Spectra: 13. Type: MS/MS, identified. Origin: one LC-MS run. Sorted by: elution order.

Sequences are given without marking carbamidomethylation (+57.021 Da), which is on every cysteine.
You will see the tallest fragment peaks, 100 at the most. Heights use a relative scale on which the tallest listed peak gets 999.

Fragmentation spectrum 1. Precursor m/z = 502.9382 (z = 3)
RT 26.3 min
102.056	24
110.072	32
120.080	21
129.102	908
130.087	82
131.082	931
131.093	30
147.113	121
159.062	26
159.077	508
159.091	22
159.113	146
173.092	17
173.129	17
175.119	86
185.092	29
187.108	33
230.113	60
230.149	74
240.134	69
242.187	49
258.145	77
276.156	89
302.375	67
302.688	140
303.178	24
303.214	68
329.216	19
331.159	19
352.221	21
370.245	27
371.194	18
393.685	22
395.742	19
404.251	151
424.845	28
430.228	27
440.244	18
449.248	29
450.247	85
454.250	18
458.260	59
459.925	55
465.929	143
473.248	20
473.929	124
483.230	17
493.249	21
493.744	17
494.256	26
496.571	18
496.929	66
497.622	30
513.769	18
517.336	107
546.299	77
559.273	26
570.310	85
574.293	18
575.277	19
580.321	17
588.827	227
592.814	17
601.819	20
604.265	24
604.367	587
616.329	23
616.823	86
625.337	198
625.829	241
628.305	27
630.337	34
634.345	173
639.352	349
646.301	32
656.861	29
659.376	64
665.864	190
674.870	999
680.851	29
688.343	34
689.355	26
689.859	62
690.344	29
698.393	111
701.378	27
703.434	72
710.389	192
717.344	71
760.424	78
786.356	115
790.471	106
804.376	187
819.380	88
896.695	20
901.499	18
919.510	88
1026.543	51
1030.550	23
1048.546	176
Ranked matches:
- SAATKEESVSLKEK: 99%
Error: -0.6 ppm; Share of listed intensity explained: 74%; Bond coverage: 13 of 13; From protein: Cyclin-dependent kinase 13 (CDK13, Q14004); Position in protein: 570-583; Protein's organism: Homo sapiens
Assignments: 102.056: imm E; 129.102: y1-H2O; 130.087: y1-NH3; 131.082: a2; 147.113: y1; 159.077: b2; 159.113: int(SV-CO); 173.092: int(AT); 187.108: int(SV); 230.113: b3; 230.149: int(TK); 242.187: int(LK); 258.145: y2-H2O; 276.156: y2; 302.688: y5++; 329.216: int(SLK); 331.159: b4; 352.221: y6++; 393.685: b8-H2O++; 395.742: y7++; 404.251: y3; 430.228: int(ATKE); 450.247: y12+++; 458.260: int(SLKE); 473.929: y13+++; 496.929: parent-H2O+++; 517.336: y4; 580.321: y10-NH3++; 588.827: y10++; 604.367: y5; 616.329: b12++; 639.352: y11++; 665.864: y12-H2O++; 674.870: y12++; 680.851: b13++; 701.378: y13-H2O++; 703.434: y6; 710.389: y13++; 717.344: b7; 786.356: b8-H2O; 790.471: y7; 804.376: b8; 901.499: y8-H2O; 919.510: y8; 1030.550: y9-H2O; 1048.546: y9

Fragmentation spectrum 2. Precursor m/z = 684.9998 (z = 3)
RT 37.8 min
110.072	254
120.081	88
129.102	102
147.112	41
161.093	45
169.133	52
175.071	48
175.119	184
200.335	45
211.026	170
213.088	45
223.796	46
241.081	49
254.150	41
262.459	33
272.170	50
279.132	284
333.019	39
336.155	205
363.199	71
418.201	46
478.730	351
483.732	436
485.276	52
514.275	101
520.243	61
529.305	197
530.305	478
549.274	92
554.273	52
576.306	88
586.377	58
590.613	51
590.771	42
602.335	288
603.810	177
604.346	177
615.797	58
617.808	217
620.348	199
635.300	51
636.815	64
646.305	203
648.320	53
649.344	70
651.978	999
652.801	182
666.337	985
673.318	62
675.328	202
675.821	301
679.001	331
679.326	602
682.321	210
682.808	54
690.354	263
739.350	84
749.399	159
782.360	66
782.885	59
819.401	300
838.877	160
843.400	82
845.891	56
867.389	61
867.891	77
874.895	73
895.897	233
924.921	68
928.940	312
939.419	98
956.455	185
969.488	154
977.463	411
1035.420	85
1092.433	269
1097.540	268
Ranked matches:
- VPSPRPDNSFHENNVSTR: 99%
Error: +0.1 ppm; Share of listed intensity explained: 46%; Bond coverage: 10 of 17; From protein: Cyclin-dependent kinase-like 5 (CDKL5, O76039); Position in protein: 718-735; Protein's organism: Homo sapiens
Assignments: 110.072: imm H; 120.081: imm F; 169.133: a2; 175.119: y1; 363.199: y3; 478.730: y8++; 549.274: b10++; 576.306: y5; 590.613: y15+++; 617.808: b11++; 651.978: y17+++; 652.801: y11++; 673.318: y6-NH3; 679.001: parent-H2O+++; 679.326: parent-NH3+++; 682.321: b12++; 690.354: y6; 739.350: b13++; 749.399: b7; 819.401: y7; 845.891: b15++; 928.940: y16++; 939.419: y8-NH3; 956.455: y8; 977.463: y17++; 1097.540: b10

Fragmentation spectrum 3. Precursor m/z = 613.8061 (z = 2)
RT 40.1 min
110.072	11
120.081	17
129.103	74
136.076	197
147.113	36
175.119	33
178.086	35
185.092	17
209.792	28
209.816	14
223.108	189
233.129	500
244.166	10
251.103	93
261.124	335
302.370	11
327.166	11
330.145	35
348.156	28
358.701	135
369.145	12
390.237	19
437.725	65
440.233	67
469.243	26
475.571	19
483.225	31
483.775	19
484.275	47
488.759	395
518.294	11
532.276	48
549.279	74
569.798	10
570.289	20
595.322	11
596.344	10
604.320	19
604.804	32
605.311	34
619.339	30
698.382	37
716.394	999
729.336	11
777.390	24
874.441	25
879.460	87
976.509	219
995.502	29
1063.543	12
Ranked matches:
- YSPYPTQAATK: 99%
Error: -0.2 ppm; Share of listed intensity explained: 87%; Bond coverage: 8 of 10; From protein: Protein FAM222B (FAM222B, Q8WU58); Position in protein: 88-98; Protein's organism: Homo sapiens
Assignments: 129.103: y1-H2O; 136.076: imm Y; 147.113: y1; 185.092: int(SP); 223.108: a2; 233.129: int(PY-CO); 251.103: b2; 261.124: int(PY); 327.166: int(PTQ); 330.145: b3-H2O; 348.156: b3; 358.701: y7++; 390.237: y4; 440.233: y8++; 469.243: int(PTQAA); 488.759: y9++; 518.294: y5; 532.276: y10++; 570.289: int(PTQAAT); 604.804: parent-H2O++; 605.311: parent-H2O++ isotope; 619.339: y6; 698.382: y7-H2O; 716.394: y7; 879.460: y8; 976.509: y9; 1063.543: y10

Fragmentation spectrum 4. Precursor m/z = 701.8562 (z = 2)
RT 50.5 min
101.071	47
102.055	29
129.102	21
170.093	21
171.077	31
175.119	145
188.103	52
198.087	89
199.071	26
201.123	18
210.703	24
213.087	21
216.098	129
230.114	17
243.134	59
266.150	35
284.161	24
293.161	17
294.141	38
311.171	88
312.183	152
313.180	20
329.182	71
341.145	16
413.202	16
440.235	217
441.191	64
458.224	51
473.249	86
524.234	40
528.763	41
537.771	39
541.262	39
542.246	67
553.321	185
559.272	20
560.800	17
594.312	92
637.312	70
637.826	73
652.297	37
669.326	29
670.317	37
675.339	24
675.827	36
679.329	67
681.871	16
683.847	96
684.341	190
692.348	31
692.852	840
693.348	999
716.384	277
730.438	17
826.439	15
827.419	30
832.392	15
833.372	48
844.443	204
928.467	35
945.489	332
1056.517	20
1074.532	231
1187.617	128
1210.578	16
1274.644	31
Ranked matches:
- QSLETQYLQHR: 99%
Error: -1.6 ppm; Share of listed intensity explained: 80%; Bond coverage: 9 of 10; From protein: Serine/threonine-protein kinase SIK2 (SIK2, Q9H0K1); Position in protein: 673-683; Protein's organism: Homo sapiens
Assignments: 101.071: a1; 102.055: imm E; 175.119: y1; 188.103: a2; 198.087: b2-H2O; 199.071: b2-NH3; 201.123: int(SL); 216.098: b2; 230.114: int(TQ); 243.134: int(LE); 311.171: b3-H2O; 329.182: b3; 440.235: y3; 458.224: b4; 473.249: y7++; 528.763: y8-H2O++; 537.771: y8++; 541.262: b5-H2O; 542.246: b5-NH3; 553.321: y4; 559.272: b5; 594.312: y9++; 637.826: y10++; 669.326: b6-H2O; 692.852: parent-H2O++; 693.348: parent-NH3++; 716.384: y5; 827.419: y6-NH3; 833.372: b7-NH3; 844.443: y6; 928.467: y7-NH3; 945.489: y7; 1056.517: y8-H2O; 1074.532: y8; 1187.617: y9; 1210.578: b10-H2O; 1274.644: y10

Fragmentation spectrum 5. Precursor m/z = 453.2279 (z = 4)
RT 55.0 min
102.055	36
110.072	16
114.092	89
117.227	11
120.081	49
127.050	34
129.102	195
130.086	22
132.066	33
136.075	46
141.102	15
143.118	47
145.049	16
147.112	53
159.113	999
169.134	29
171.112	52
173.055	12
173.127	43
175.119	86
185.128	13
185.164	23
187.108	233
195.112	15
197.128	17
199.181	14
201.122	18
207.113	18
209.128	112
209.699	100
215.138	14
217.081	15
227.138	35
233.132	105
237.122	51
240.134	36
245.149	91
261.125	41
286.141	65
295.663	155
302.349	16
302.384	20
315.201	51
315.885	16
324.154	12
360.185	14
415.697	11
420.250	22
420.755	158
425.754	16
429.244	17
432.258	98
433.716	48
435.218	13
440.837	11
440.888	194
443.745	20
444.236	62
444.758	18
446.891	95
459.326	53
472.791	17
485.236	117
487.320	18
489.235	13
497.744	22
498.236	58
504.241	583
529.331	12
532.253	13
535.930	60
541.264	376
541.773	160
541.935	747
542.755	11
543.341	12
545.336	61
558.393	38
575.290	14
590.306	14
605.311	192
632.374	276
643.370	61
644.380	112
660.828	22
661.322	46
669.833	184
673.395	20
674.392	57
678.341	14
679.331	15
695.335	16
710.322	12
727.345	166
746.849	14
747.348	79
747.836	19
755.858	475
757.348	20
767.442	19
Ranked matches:
- SVLGDEKSQFECRVR: 99%
Error: -0.8 ppm; Share of listed intensity explained: 60%; Bond coverage: 11 of 14; From protein: Citron Rho-interacting kinase (CIT, O14578); Position in protein: 1048-1062; Protein's organism: Homo sapiens
Assignments: 102.055: imm E; 120.081: imm F; 143.118: int(LG-CO); 159.113: a2; 171.112: int(LG); 173.055: int(GD); 175.119: y1; 187.108: b2; 286.141: int(LGD); 295.663: y4++; 360.185: y5++; 433.716: y6++; 446.891: y10+++; 485.236: y11+++; 489.235: y7-NH3++; 497.744: y7++; 504.241: y12+++; 532.253: y8-H2O++; 541.264: y8++; 541.935: y13+++; 605.311: y9++; 660.828: y10-H2O++; 661.322: y10-NH3++; 669.833: y10++; 727.345: y11++; 746.849: y12-H2O++; 747.348: y12-NH3++; 755.858: y12++

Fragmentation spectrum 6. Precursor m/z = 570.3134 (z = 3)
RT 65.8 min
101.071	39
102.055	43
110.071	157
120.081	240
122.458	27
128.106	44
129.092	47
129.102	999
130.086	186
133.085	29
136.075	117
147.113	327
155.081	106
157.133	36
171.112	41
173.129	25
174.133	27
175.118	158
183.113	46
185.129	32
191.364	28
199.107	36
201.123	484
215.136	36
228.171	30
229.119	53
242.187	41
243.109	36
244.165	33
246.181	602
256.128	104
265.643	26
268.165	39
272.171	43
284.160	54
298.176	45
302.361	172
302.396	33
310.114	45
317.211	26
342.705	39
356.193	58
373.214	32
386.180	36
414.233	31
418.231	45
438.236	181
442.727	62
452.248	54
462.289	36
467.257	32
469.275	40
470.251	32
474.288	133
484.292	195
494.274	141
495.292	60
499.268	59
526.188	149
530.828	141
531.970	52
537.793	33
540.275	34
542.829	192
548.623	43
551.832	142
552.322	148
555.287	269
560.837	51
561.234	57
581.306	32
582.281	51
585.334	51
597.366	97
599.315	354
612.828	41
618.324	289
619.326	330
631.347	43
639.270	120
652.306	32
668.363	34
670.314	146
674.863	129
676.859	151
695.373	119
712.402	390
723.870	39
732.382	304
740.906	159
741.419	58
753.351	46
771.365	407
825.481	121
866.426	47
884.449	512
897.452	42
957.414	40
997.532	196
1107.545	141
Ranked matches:
- DIKGANILLTDHGDVK: 99%
Error: +1.6 ppm; Share of listed intensity explained: 60%; Bond coverage: 15 of 15; From protein: Mitogen-activated protein kinase kinase kinase kinase 5 (MAP4K5, Q9Y4K4); Position in protein: 140-155; Protein's organism: Homo sapiens
Assignments: 110.071: imm H; 129.102: y1-H2O; 130.086: y1-NH3; 147.113: y1; 199.107: b4-NH3++; 201.123: a2; 228.171: y2-H2O; 229.119: b2; 242.187: int(IK); 243.109: int(GAN); 246.181: y2; 310.114: int(DHG); 356.193: int(GANI); 386.180: y7++; 414.233: b4; 418.231: y4; 442.727: y8++; 467.257: b5-H2O; 494.274: y14+++; 499.268: y9++; 531.970: y15+++; 555.287: y5; 581.306: b6-H2O; 582.281: b6-NH3; 599.315: b6; 612.828: y11++; 652.306: y6-H2O; 670.314: y6; 674.863: b13++; 676.859: y13++; 695.373: b7-NH3; 712.402: b7; 723.870: b14-NH3++; 732.382: b14++; 740.906: y14++; 753.351: y7-H2O; 771.365: y7; 825.481: b8; 866.426: y8-H2O; 884.449: y8; 997.532: y9

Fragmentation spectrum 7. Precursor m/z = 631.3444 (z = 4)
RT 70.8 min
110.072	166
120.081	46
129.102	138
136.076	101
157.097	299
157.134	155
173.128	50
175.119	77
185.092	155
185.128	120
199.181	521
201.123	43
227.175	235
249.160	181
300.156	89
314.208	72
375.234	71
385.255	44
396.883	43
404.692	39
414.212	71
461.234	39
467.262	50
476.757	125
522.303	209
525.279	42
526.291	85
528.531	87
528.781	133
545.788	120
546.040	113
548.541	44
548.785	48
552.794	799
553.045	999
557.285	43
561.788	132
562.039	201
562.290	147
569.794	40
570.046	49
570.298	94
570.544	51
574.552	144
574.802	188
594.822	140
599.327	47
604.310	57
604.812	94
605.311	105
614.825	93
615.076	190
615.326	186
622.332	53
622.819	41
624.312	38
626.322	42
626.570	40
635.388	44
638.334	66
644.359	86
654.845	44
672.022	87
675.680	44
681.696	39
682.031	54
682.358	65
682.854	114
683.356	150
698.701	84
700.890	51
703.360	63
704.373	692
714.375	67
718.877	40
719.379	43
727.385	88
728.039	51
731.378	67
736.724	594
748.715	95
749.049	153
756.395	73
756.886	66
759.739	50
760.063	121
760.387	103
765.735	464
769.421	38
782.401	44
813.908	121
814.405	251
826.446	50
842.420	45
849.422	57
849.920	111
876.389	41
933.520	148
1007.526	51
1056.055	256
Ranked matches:
- LISPPTNFNHLVHVGPANGRPGAR at M+1: 90%
Share of listed intensity explained: 48%; Bond coverage: 14 of 23; From protein: Serine/threonine-protein kinase MRCK gamma (CDC42BPG, Q6DT37); Position in protein: 1436-1459; Protein's organism: Homo sapiens
Assignments: 110.072: imm H; 120.081: imm F; 175.119: y1; 199.181: a2; 227.175: b2; 314.208: b3; 396.883: y12+++; 476.757: y10++; 526.291: y11++; 552.794: y21++++; 553.045: y21++++ isotope; 574.552: y22++++; 574.802: y22++++ isotope; 594.822: y12++; 638.334: y18+++; 644.359: y13++; 672.022: y19+++; 700.890: y14++; 704.373: y20+++; 727.385: y7; 736.724: y21+++; 765.735: y22+++; 769.421: y15++; 826.446: y16++; 1007.526: y19++; 1056.055: y20++

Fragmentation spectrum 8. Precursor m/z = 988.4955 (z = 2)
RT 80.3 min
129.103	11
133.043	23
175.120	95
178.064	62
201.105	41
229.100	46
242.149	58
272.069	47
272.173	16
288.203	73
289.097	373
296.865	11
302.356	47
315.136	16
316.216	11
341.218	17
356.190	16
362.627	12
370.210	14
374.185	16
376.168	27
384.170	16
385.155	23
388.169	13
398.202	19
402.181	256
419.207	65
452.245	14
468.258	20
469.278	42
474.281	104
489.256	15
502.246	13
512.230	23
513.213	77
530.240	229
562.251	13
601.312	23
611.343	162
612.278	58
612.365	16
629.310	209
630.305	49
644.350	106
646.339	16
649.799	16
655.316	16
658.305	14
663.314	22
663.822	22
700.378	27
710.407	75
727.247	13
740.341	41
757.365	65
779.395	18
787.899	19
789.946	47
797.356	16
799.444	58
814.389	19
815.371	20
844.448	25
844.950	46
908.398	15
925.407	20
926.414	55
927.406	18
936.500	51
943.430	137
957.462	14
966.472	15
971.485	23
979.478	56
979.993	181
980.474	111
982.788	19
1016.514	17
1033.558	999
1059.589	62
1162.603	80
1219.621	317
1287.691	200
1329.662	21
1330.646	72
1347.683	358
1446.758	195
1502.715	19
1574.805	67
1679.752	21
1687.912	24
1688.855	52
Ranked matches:
- CQLQVQGEPPEVHWLR: 99%
Error: +1.5 ppm; Share of listed intensity explained: 77%; Bond coverage: 13 of 15; From protein: Tyrosine-protein kinase receptor UFO (AXL, P30530); Position in protein: 56-71; Protein's organism: Homo sapiens
Assignments: 133.043: a1; 175.120: y1; 242.149: int(QL); 272.069: b2-NH3; 288.203: y2; 289.097: b2; 341.218: int(LQV); 370.210: int(QLQ); 374.185: a3; 384.170: b3-H2O; 385.155: b3-NH3; 402.181: b3; 469.278: int(QLQV); 474.281: y3; 502.246: a4; 512.230: b4-H2O; 513.213: b4-NH3; 530.240: b4; 601.312: y10-H2O++; 611.343: y4; 612.278: b5-NH3; 629.310: b5; 710.407: y5; 740.341: b6-NH3; 757.365: b6; 779.395: y13-NH3++; 787.899: y13++; 797.356: b7-NH3; 814.389: b7; 844.448: y14++; 844.950: y14++ isotope; 925.407: b8-H2O; 926.414: b8-NH3; 936.500: y7; 943.430: b8; 979.478: parent-H2O++; 979.993: parent-NH3++; 1033.558: y8; 1162.603: y9; 1219.621: y10; 1329.662: y11-H2O; 1330.646: y11-NH3; 1347.683: y11; 1446.758: y12; 1502.715: b13; 1574.805: y13; 1687.912: y14

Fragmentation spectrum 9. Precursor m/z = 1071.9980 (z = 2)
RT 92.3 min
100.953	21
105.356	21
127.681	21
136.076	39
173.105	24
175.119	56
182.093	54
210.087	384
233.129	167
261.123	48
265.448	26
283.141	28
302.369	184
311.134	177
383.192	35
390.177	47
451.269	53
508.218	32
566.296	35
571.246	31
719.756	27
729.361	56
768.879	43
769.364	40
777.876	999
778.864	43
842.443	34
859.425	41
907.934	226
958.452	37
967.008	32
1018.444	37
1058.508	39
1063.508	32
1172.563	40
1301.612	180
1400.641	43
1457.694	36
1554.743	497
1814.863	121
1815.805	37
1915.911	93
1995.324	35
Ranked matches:
- [Acetyl]-GQTPYPGVENSEIYDYLR: 99%
Error: -4.3 ppm; Share of listed intensity explained: 81%; Bond coverage: 12 of 17; From protein: Tyrosine-protein kinase receptor UFO (AXL, P30530); Position in protein: 746-763; Protein's organism: Homo sapiens
Assignments: 136.076: imm Y; 175.119: y1; 210.087: b2-H2O; 233.129: int(PY-CO); 261.123: int(PY); 311.134: b3-H2O; 383.192: int(PGVE); 451.269: y3; 566.296: y4; 571.246: b5-H2O; 729.361: y5; 768.879: y13-H2O++; 769.364: y13-NH3++; 777.876: y13++; 842.443: y6; 907.934: y15++; 958.452: y16++; 1058.508: y8; 1172.563: y9; 1301.612: y10; 1457.694: y12; 1554.743: y13; 1814.863: y15; 1915.911: y16

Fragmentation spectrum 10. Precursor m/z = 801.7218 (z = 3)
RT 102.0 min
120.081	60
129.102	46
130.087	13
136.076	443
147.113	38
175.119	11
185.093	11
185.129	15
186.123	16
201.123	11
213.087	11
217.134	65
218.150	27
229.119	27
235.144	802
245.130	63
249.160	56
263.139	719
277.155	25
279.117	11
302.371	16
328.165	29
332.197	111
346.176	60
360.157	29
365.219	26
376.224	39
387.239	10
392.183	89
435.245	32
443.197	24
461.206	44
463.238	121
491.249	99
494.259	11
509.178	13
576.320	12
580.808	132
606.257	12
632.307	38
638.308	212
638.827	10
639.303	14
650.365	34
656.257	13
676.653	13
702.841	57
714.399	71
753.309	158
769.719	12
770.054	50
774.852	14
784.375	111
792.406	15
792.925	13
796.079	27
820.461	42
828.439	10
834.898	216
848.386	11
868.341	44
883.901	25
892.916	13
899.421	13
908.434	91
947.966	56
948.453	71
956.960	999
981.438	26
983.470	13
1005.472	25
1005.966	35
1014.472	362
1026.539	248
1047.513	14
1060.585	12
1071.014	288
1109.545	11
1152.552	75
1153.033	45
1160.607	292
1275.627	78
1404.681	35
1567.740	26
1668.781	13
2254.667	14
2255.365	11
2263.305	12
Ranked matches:
- VYIDPFTYEDPNEAVREFAK: 99%
Error: +0.2 ppm; Share of listed intensity explained: 80%; Bond coverage: 16 of 19
Assignments: 120.081: imm F; 129.102: y1-H2O; 130.087: y1-NH3; 136.076: imm Y; 147.113: y1; 185.093: int(DP-CO); 201.123: y2-NH3; 213.087: int(DP); 218.150: y2; 229.119: int(ID); 235.144: a2; 245.130: b2-H2O; 249.160: int(YI-CO); 263.139: b2; 277.155: int(YI); 328.165: int(PFT-H2O); 346.176: int(PFT); 360.157: int(DPF); 365.219: y3; 376.224: b3; 392.183: int(YID); 461.206: int(DPFT); 491.249: b4; 494.259: y4; 580.808: y10++; 650.365: y5; 676.653: y17+++; 702.841: y12++; 753.309: int(PFTYED); 784.375: y13++; 820.461: y7; 834.898: y14++; 899.421: y15-H2O++; 908.434: y15++; 948.453: y16-NH3++; 956.960: y16++; 1005.472: y17-H2O++; 1005.966: y17-NH3++; 1014.472: y17++; 1071.014: y18++; 1152.552: y19++; 1160.607: y10; 1275.627: y11; 1404.681: y12; 1567.740: y13; 1668.781: y14
Another precursor seems to contribute: AIFMIPTNPPPTFR (2+, m/z 801.43): 175.119: y1; 185.129: b2; 332.197: b3; 463.238: b4; 576.320: b5; 828.439: y7; 1026.539: y9

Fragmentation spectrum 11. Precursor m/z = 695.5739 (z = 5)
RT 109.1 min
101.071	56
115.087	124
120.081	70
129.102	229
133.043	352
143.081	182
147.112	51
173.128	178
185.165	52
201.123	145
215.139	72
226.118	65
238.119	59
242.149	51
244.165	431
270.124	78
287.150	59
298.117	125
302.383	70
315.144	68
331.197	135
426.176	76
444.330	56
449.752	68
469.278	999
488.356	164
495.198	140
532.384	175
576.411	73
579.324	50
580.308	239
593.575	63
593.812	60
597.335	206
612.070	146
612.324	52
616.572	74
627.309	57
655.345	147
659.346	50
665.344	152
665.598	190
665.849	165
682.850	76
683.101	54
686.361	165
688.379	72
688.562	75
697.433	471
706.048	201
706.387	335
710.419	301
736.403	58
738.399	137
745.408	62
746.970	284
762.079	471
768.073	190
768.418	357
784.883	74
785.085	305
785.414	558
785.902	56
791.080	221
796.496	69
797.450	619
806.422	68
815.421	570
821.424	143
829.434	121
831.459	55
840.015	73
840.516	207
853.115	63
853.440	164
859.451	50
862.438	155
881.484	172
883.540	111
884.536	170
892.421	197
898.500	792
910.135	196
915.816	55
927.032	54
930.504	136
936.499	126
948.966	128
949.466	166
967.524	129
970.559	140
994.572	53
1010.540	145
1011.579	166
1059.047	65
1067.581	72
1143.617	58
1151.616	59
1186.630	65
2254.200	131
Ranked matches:
- QWQSLIEESARRPKPLVDPACITSIQPGAPK at M+1: 90%
Share of listed intensity explained: 34%; Bond coverage: 11 of 30; From protein: Serine/threonine-protein kinase PAK 4 (PAK4, O96013); Position in protein: 38-68; Protein's organism: Homo sapiens
Assignments: 101.071: a1; 129.102: y1-H2O; 133.043: imm C(cam); 147.112: y1; 226.118: int(PGA); 244.165: y2; 287.150: a2; 298.117: b2-NH3; 315.144: b2; 426.176: b3-NH3; 449.752: y9++; 469.278: y5; 580.308: y6-NH3; 597.335: y6; 710.419: y7; 738.399: b6-H2O; 768.073: b20+++; 797.450: y8; 821.424: b21+++; 898.500: y9; 1011.579: y10; 1067.581: b18++; 1151.616: b20++

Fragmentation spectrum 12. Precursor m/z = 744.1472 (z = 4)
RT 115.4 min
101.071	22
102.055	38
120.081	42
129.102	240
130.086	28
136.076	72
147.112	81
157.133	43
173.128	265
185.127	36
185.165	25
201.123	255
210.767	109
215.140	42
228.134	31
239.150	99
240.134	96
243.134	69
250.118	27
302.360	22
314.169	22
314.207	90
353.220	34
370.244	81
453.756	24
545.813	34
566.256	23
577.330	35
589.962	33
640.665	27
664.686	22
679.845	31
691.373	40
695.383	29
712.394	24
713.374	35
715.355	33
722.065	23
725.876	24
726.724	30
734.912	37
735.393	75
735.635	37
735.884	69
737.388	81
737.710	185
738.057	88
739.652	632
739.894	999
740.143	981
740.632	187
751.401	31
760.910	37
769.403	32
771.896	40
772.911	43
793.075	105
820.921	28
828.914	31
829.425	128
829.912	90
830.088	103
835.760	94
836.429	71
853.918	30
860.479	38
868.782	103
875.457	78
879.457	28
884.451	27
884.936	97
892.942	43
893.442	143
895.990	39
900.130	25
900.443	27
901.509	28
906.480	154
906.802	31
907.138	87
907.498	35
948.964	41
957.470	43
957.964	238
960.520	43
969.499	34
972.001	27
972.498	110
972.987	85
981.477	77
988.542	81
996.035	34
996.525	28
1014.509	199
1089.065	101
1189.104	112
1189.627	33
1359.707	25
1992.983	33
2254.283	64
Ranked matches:
- QKIVQAEGEAEAAKMLGEALSKNPGYIK: 99%
Error: -1.5 ppm; Share of listed intensity explained: 51%; Bond coverage: 17 of 27; From protein: Prohibitin-2 (PHB2, Q99623); Position in protein: 223-250; Protein's organism: Homo sapiens
Assignments: 101.071: a1; 102.055: imm E; 120.081: b2-H2O++; 129.102: y1-H2O; 130.086: y1-NH3; 136.076: imm Y; 147.112: y1; 239.150: b2-H2O; 240.134: b2-NH3; 314.169: int(EAL); 353.220: b3-NH3; 370.244: b3; 453.756: y8++; 545.813: y10++; 577.330: y5; 691.373: y6; 695.383: y13++; 739.652: parent-H2O++++; 739.894: parent-NH3++++; 740.143: parent-NH3++++ isotope; 760.910: y14++; 769.403: y22+++; 793.075: y23+++; 835.760: y24+++; 860.479: y16++; 868.782: y25+++; 895.990: y17++; 906.480: y26+++; 960.520: y18++; 969.499: b19-NH3++; 996.035: y19++; 1089.065: y21++; 1189.104: y23++

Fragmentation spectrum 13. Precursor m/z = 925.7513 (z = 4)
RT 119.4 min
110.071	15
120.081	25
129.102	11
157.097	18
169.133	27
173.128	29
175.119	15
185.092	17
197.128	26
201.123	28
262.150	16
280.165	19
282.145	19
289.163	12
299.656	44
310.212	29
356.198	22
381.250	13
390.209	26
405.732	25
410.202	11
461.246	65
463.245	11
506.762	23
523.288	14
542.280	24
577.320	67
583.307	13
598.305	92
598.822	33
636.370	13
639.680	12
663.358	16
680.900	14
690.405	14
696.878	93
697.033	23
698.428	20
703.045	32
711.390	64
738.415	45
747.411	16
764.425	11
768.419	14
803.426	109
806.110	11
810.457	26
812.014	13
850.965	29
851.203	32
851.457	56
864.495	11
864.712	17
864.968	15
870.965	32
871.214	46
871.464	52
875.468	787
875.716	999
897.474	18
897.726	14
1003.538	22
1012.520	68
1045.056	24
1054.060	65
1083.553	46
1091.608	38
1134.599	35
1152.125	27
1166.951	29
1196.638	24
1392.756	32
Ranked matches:
- LSPPSGALLQVLDLRDPQFSATPVLASDVIHAQSR at M+1: 85%
Share of listed intensity explained: 79%; Bond coverage: 16 of 34; From protein: Serine/threonine-protein kinase MRCK gamma (CDC42BPG, Q6DT37); Position in protein: 988-1022; Protein's organism: Homo sapiens
Assignments: 110.071: imm H; 120.081: imm F; 173.128: a2; 175.119: y1; 201.123: b2; 262.150: y2; 280.165: b3-H2O; 282.145: int(SPP); 299.656: y5++; 310.212: int(PVL); 356.198: y6++; 381.250: int(PVLA); 390.209: y3; 405.732: y7++; 410.202: int(PPSGA); 461.246: y4; 463.245: y8++; 506.762: y9++; 523.288: int(PPSGAL); 542.280: y10++; 583.307: int(PVLASD); 598.305: y5; 598.822: y11++; 696.878: y13++; 711.390: y6; 747.411: y14++; 803.426: y22+++; 810.457: y7; 851.203: y32++++; 851.457: y32++++ isotope; 875.468: y33++++; 875.716: y33++++ isotope; 1012.520: y9; 1083.553: y10; 1134.599: y32+++; 1166.951: y33+++; 1196.638: y11; 1392.756: y13

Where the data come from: Derived from Homo sapiens. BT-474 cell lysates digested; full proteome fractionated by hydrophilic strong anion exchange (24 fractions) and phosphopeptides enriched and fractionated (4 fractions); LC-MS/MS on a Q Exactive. The sample was digested using trypsin. Fragmentation: HCD.